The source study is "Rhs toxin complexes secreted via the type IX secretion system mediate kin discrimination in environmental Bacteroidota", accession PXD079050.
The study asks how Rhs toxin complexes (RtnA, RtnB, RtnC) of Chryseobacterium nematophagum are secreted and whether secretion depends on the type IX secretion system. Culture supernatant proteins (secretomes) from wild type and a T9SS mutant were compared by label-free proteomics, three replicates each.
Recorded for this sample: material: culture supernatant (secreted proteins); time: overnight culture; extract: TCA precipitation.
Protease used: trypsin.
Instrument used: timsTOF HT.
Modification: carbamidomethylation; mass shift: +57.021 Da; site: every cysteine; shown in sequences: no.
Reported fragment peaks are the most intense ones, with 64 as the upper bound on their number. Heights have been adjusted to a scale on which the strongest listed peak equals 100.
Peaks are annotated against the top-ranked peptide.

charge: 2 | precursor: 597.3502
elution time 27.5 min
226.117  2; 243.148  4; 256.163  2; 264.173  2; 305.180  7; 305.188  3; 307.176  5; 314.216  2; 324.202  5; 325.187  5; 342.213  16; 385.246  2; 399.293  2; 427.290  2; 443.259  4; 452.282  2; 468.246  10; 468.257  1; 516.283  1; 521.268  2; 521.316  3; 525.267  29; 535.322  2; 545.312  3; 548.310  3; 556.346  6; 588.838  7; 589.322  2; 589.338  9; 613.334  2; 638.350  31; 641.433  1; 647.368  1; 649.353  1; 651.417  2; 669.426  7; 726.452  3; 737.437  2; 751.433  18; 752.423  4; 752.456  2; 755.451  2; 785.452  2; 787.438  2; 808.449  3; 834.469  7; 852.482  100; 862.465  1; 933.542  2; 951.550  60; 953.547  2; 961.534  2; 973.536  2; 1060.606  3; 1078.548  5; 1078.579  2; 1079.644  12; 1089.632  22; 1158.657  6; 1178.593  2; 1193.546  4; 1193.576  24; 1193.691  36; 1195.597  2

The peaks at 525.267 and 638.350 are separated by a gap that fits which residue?
Delta = 113.083; match: leucine or isoleucine (L/I) (residue mass 113.084).

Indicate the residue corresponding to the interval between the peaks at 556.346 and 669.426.
With a residue mass of 113.084, leucine or isoleucine (L/I) matches the gap of 113.080.

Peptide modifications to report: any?
No, there is none to report.

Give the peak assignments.
305.180 (y3 +TGK); 468.246 (y4 +Y); 525.267 (y5 +G); 638.350 (y6 +I); 751.433 (y7 +L); 852.482 (y8 +T); 951.550 (y9 +V); 1079.644 (y10 +K); 243.148 (b2 +NK); 342.213 (b3 +V); 443.259 (b4 +T); 556.346 (b5 +L); 669.426 (b6 +I); 726.452 (b7 +G); 834.469 (y8-18); 933.542 (y9-18); 226.117 (b2-17); 324.202 (b3-18); 325.187 (b3-17); 651.417 (b6-18); 973.536 (b9-17); 314.216 (a3); 641.433 (a6); 588.838 (p-17^2); 1193.691 (p); 385.246 (internal TLIG); 427.290 (internal VTLI); 589.338 (p-17^2+i)

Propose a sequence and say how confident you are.
NKVTLIGYTGK
Assignment confidence: near certain

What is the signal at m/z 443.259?
The signal at m/z 443.259 is annotated b4: the first 4 residues (NKVT), charge 1+.

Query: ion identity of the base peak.
Ion y8 is the peak at m/z 852.482: the last 8 residues (TLIGYTGK), charge 1+.

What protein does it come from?
Single-stranded DNA-binding protein (ssb, A0A3M7TI54), residues 5 to 15.

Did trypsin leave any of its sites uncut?
n = 1; after K2.